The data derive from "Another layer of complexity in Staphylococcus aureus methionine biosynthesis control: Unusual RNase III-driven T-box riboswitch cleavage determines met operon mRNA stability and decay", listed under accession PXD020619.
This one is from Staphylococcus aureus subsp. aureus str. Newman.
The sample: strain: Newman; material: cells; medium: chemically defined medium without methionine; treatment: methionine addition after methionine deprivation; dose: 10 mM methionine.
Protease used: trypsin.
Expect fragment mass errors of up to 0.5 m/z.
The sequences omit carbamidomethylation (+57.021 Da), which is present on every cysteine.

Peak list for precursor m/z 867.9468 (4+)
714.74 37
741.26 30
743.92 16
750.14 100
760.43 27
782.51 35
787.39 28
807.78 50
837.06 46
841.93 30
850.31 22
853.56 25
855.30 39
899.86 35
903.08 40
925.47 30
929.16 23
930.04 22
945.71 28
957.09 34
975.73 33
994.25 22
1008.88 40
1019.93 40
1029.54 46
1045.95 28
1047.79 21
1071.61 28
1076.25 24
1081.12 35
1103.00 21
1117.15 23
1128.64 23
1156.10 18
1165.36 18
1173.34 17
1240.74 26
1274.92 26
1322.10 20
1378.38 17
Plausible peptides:
1. ALANDPTVLLCDEATSALDPQTTDEILDLLLK (0.90)
Mods: only the fixed ones
Molecular formula: C150H250N36O55S
Matched intensity: 36%
Backbone bonds with an ion: 10 of 31
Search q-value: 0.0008
Protein match: Methionine import ATP-binding protein MetN 2 (metN2, Q99VG8)
Taxon: Staphylococcus aureus
Fragment assignments:
714.74 37 y6
741.26 30 unassigned
743.92 16 unassigned
750.14 100 y13²⁺
760.43 27 unassigned
782.51 35 b8
787.39 28 unassigned
807.78 50 y14²⁺
837.06 46 unassigned
841.93 30 unassigned
850.31 22 unassigned
853.56 25 unassigned
855.30 39 unassigned
899.86 35 y16²⁺
903.08 40 unassigned
925.47 30 unassigned
929.16 23 unassigned
930.04 22 unassigned
945.71 28 unassigned
957.09 34 y8
975.73 33 unassigned
994.25 22 unassigned
1008.88 40 b10
1019.93 40 unassigned
1029.54 46 y19²⁺
1045.95 28 unassigned
1047.79 21 unassigned
1071.61 28 y9
1076.25 24 unassigned
1081.12 35 unassigned
1103.00 21 unassigned
1117.15 23 unassigned
1128.64 23 unassigned
1156.10 18 unassigned
1165.36 18 unassigned
1173.34 17 unassigned
1240.74 26 unassigned
1274.92 26 unassigned
1322.10 20 b25²⁺
1378.38 17 b26²⁺